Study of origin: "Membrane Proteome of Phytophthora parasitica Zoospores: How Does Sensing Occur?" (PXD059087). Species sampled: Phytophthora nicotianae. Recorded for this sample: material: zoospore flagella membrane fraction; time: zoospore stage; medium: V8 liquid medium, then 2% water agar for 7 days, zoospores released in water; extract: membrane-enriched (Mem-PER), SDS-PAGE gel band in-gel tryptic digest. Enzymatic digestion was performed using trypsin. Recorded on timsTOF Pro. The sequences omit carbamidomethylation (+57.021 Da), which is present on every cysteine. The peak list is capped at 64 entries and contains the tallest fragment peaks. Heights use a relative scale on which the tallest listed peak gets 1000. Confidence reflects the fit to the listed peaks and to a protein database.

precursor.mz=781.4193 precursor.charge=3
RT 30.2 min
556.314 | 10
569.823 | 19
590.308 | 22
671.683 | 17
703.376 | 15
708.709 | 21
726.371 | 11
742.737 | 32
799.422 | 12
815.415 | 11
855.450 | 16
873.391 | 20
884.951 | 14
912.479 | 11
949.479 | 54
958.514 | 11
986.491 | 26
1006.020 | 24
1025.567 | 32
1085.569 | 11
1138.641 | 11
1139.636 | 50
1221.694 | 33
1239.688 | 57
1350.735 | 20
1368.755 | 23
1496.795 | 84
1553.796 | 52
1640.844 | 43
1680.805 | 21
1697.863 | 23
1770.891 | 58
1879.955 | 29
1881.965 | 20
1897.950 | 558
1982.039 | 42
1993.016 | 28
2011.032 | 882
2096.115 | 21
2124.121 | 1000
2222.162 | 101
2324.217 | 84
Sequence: HAPIHTSAPLLTEQGSGAEILVT
Probability correct: 0.99
Modifications: none
Molecular formula: C103H168N28O34
Explained intensity: 83%
Bond coverage: 13 of 22
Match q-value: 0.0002
Precursor neutral mass: 2341.236 Da
Specificity: one end was not made by the enzyme
Stretches of unproven order: H1-A8, E13-Q14, V22-T23
Ion assignments: b11++ at 569.823, b7-H2O at 726.371, b8 at 815.415, b18++ at 884.951, b9 at 912.479, b19++ at 949.479, b20++ at 1006.020, b10 at 1025.567, b11 at 1138.641, b12-H2O at 1221.694, b12 at 1239.688, b13-H2O at 1350.735, b14 at 1496.795, b15 at 1553.796, b16 at 1640.844, b17 at 1697.863, b19-H2O at 1879.955, b19 at 1897.950, b20-H2O at 1993.016, b20 at 2011.032, a21 at 2096.115, b21 at 2124.121